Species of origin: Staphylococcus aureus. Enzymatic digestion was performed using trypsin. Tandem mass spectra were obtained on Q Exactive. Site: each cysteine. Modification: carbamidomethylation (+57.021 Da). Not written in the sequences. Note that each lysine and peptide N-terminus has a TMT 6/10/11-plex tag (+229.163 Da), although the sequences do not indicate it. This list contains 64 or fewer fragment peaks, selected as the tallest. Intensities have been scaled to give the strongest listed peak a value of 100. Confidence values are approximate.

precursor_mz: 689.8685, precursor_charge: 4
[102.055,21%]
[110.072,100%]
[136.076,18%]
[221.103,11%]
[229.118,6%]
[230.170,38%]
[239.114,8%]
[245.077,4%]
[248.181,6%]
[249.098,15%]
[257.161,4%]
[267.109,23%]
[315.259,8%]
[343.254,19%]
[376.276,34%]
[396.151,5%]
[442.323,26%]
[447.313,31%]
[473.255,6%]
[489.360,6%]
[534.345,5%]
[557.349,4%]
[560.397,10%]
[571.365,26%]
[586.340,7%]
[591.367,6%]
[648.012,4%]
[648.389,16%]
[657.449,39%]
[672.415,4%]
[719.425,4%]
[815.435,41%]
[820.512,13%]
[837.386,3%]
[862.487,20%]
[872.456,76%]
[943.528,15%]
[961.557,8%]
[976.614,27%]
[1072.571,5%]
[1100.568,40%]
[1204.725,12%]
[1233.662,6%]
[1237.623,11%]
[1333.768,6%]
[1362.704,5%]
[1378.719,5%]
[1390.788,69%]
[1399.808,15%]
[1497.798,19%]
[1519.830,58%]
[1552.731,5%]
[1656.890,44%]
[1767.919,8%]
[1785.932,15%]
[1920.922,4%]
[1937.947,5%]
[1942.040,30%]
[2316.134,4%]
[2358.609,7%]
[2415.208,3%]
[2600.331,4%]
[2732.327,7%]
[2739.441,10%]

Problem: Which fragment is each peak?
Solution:
y_1 376.28
y_2 447.31
y_3 560.40
y_4 657.45
y_5 820.51
y_6 976.61
y_8 1204.73
y_9 1333.77
y_10 1390.79
y_11 1519.83
y_12 1656.89
y_13 1785.93
y_15 3+ 648.01
b_1 343.25
b_2 442.32
b_3 571.37
b_5 815.44
b_6 872.46
b_8 1100.57
b_9 1237.62
b_12 1552.73
y_13-H2O 1767.92
a_1 315.26
a_8 1072.57
prec 2+ 1378.72
VE internal 229.12
EH-CO internal 239.11
EN(deam) internal 245.08
EH-H2O internal 249.10
EH internal 267.11
EHE internal 396.15
E immonium 102.06
H immonium 110.07
Y immonium 136.08
tag ion 230.17

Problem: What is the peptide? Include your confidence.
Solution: LVEEN(deam)GVEHEGELDRYPLAK [0.98]

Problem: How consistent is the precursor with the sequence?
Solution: Since the calculated m/z is 689.8681, the error works out to +0.5 ppm.

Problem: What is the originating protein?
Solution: DNA-directed RNA polymerase subunit beta (rpoB, Q932F8), residues 694 to 713.